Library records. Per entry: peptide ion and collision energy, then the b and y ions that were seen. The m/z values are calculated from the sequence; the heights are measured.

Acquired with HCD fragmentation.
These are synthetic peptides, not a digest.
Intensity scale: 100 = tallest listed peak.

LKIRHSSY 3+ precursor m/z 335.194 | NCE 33
182.081 100 y1+
242.186 8 b2+
256.189 2 b4++
269.113 20 y2+
324.719 11 b5++
355.270 4 b3+
368.235 14 b6++
381.698 3 y6++
411.751 4 b7++
445.746 15 y7++
493.204 6 y4+
511.371 7 b4+
648.430 5 b5+
649.305 22 y5+
762.389 25 y6+

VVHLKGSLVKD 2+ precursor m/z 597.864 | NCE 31
199.144 7 b2+
262.140 57 y2+
336.203 47 b3+
361.208 7 y3+
417.763 5 b8++
449.287 20 b4+
467.298 5 b9++
474.292 2 y4+
498.795 100 y9++
531.345 29 b10++
548.330 19 y10++
561.324 2 y5+
577.382 4 b5+
618.346 13 y6+
634.404 2 b6+
721.436 3 b7+
746.441 20 y7+
834.520 14 b8+
859.525 21 y8+
933.588 42 b9+
996.584 14 y9+

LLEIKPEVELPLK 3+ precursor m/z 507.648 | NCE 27
147.113 4 y1+
227.175 26 b2+
356.218 11 b3+
357.250 2 y3+
462.774 2 y8++
469.302 3 b4+
526.821 100 y9++
583.363 18 y10++
647.884 33 y11++
704.427 18 y12++
924.540 11 y8+
1052.635 22 y9+

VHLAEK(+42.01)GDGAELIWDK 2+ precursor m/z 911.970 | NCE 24
147.113 14 y1+
237.135 100 b2+
262.140 12 y2+
350.219 81 b3+
421.256 15 b4+
448.219 86 y3+
550.298 19 b5+
561.303 17 y4+
720.404 59 b6+
793.907 18 y14++
862.436 66 y15++
892.452 18 b8+
931.488 16 y8+
1046.515 14 y9+
1103.537 77 y10+
1149.553 35 b11+
1262.638 20 b12+
1273.642 44 y11+
1375.722 59 b13+
1402.685 34 y12+
1473.722 63 y13+
1561.801 11 b14+
1586.806 82 y14+

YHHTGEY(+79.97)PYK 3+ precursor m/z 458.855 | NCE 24
147.113 31 y1+
204.118 4 y3++
270.122 6 b4++
298.632 14 b5++
301.130 22 b2+
325.633 4 y4++
363.154 22 b6++
407.229 26 y3+
418.665 8 y6++
438.188 34 b3+
469.189 33 y7++
484.669 54 b7++
533.195 19 b8++
537.718 39 y8++
606.248 100 y9++
614.727 9 b9++
650.259 22 y4+
779.301 8 y5+
836.323 22 y6+
968.330 26 b7+

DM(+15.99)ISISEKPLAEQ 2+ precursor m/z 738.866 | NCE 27
147.076 29 y1+
263.070 100 b2+
276.119 7 y2+
347.156 5 y3+
376.154 36 b3+
463.186 23 b4+
557.293 31 y5+
576.270 4 b5+
607.835 2 y11++
663.302 3 b6+
665.832 2 b12++
685.388 13 y6+
792.344 2 b7+
814.430 11 y7+
901.463 66 y8+
920.439 1 b8+
1014.547 24 y9+
1101.579 48 y10+
1130.576 5 b10+
1201.613 5 b11+
1214.663 16 y11+
1330.656 5 b12+

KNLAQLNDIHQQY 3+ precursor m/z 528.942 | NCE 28
182.081 61 y1+
214.137 3 b4++
243.145 4 b2+
278.166 24 b5++
310.140 2 y2+
334.708 5 b6++
356.229 19 b3+
391.730 3 b7++
427.266 41 b4+
438.198 5 y3+
449.243 6 b8++
459.209 4 y7++
515.751 3 y8++
555.325 100 b5+
574.315 10 b10++
575.257 17 y4+
638.344 32 b11++
668.409 27 b6+
688.341 18 y5+
702.373 49 b12++
782.452 2 b7+
803.368 25 y6+
897.479 11 b8+
917.411 27 y7+
1010.563 3 b9+
1030.495 7 y8+
1147.622 1 b10+

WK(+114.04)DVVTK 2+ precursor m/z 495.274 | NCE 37
147.113 100 y1+
248.160 96 y2+
347.229 28 y3+
429.224 12 b2+
446.297 18 y4+
544.251 10 b3+
561.324 66 y5+
643.320 13 b4+
742.388 12 b5+
803.462 29 y6+

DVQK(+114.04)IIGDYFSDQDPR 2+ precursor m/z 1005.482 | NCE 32
175.119 4 y1+
215.103 5 b2+
272.172 100 y2+
343.161 6 b3+
387.199 1 y3+
515.257 8 y4+
585.299 10 b4+
630.284 2 y5+
698.383 8 b5+
717.316 6 y6+
811.467 4 b6+
834.405 2 y13++
864.385 5 y7+
983.516 1 b8+
1027.448 15 y8+
1142.475 7 y9+
1199.496 43 y10+
1312.580 38 y11+
1425.664 17 y12+
1667.802 3 y13+

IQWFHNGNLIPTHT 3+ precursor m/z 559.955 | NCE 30
120.066 3 y1+
228.116 3 y4++
242.150 34 b2+
257.124 32 y2+
284.658 1 y5++
358.172 7 y3+
428.229 2 b3+
455.225 100 y4+
499.236 12 b8++
552.283 16 y10++
555.778 5 b9++
568.309 13 y5+
625.817 6 y11++
681.393 3 y6+
712.357 1 b5+
718.857 19 y12++
782.886 5 y13++
795.436 1 y7+
852.457 3 y8+
883.421 1 b7+
966.500 6 y9+
997.464 10 b8+
1103.559 2 y10+
1110.548 11 b9+

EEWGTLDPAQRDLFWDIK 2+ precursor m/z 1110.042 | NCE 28
147.113 28 y1+
259.092 12 b2+
260.197 82 y2+
375.224 22 y3+
445.172 9 b3+
502.193 7 b4+
561.303 27 y4+
603.241 7 b5+
694.870 68 y11++
708.372 7 y5+
821.456 15 y6+
831.352 22 b7+
887.960 14 y15++
936.483 6 y7+
980.447 17 b16++
980.999 36 y16++
1045.521 7 y17++
1388.732 100 y11+
1398.628 13 b12+
1503.759 11 y12+
1511.713 7 b13+
1658.781 11 b14+
1844.860 9 b15+
1959.887 28 b16+

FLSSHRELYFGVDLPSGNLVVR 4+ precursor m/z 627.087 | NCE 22
175.119 2 y1+
261.160 2 b2+
274.187 3 y2+
373.256 10 y3+
421.248 66 y8++
477.790 3 y9++
485.759 1 b8++
486.340 4 y4+
517.925 7 b13+++
555.619 1 b14+++
567.291 2 b9++
600.383 5 y5+
640.825 3 b10++
657.404 9 y6+
669.336 8 b11++
711.697 2 b19+++
718.870 8 b12++
744.436 15 y7+
776.383 100 b13++
832.925 54 b14++
841.489 29 y8+
924.968 1 b16++
1010.500 4 b18++
1133.574 1 b9+